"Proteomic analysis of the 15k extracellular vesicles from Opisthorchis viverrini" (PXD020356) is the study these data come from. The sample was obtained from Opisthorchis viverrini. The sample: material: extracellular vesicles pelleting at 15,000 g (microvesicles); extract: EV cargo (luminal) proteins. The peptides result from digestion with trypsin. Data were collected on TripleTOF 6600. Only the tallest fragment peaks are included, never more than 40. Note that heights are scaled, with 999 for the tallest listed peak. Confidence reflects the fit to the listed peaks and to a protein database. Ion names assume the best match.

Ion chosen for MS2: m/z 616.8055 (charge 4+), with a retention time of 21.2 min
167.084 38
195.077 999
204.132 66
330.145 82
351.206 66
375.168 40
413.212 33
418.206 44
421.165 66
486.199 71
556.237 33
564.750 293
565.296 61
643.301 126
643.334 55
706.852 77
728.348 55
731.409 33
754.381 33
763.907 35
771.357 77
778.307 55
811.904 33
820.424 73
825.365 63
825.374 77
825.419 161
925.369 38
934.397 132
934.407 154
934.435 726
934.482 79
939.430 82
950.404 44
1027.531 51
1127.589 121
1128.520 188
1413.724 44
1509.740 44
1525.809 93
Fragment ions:
- 418.206: y3 +NER
- 728.348: y5 +YF
- 825.374: y6 +P
- 939.430: y7 +N
- 706.852: b12 2+
- 1525.809: b13 +I
- 820.424: b14 2+ +N
- 754.381: b13-H2O 2+
- 811.904: b14-NH3 2+
Matches:
* M[+15.9949]GHYNTKPKPELINPYFNER (90%)
Chemical formula: C111H166N30O32S | Monoisotopic mass: 2463.2005 Da | Mass error: -3.1 ppm | Share of listed intensity explained: 12% | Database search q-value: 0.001 | Taxon: Opisthorchis viverrini | Order not shown by the fragments: M1-L12, Y16-F17, N18-R20